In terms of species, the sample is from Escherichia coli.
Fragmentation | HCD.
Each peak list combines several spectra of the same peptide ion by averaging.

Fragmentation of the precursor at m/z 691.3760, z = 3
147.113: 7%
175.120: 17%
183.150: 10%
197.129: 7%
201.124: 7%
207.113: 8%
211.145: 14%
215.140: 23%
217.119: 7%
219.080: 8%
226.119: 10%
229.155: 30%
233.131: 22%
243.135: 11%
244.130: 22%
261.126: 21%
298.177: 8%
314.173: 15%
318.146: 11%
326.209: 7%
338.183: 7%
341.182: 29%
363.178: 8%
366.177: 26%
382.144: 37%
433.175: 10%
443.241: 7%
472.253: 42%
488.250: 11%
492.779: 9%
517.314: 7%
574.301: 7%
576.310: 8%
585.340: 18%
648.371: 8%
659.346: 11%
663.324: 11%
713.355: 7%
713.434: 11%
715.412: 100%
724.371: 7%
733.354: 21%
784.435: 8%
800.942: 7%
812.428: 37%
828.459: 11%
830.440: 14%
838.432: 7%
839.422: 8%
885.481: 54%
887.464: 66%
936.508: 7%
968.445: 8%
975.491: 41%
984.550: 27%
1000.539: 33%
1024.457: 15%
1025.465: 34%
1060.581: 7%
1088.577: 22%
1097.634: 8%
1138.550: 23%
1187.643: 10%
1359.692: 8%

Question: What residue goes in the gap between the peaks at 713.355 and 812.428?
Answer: Between the peaks lies a gap of 99.073, matching valine (V), for which the residue mass is 99.068.

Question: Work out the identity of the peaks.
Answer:
m/z 175.120: y1
m/z 443.241: y8 2+
m/z 472.253: y4
m/z 488.250: b8 2+
m/z 492.779: y9 2+
m/z 585.340: y5
m/z 648.371: y17 3+
m/z 713.355: b6
m/z 713.434: y6
m/z 784.435: a7
m/z 800.942: b14 2+
m/z 812.428: b7
m/z 828.459: y7
m/z 885.481: y8
m/z 975.491: b8
m/z 984.550: y9
m/z 1060.581: a9
m/z 1088.577: b9
m/z 1097.634: y10
m/z 1187.643: b10
m/z 1359.692: b12

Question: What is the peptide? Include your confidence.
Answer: ERIEQGVYLVGDKLPAER
Confidence: 98%